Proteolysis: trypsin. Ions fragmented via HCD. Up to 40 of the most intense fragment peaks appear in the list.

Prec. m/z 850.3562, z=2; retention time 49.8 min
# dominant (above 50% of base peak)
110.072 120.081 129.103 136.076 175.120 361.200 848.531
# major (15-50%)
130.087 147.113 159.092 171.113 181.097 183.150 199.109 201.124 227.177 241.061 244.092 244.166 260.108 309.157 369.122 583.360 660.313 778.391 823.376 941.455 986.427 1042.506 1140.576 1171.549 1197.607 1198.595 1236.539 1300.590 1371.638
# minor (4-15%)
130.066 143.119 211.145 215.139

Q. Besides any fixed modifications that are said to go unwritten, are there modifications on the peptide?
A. No reportable modification.

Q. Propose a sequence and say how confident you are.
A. QDGYSYYYPSDWR, near certain

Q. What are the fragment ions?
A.
- 136.08: imm. Y
- 175.12: y1
- 361.20: y2
- 660.31: y5
- 823.38: y6
- 1236.54: y9
- 159.09: imm. W
- 244.09: b2

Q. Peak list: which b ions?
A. b2.

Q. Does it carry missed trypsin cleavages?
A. Count: 0.

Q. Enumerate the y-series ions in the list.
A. y1, y2, y5, y6 and y9.

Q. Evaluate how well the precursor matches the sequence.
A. The theoretical value, m/z 850.3548, yields a relative error of +1.6 ppm.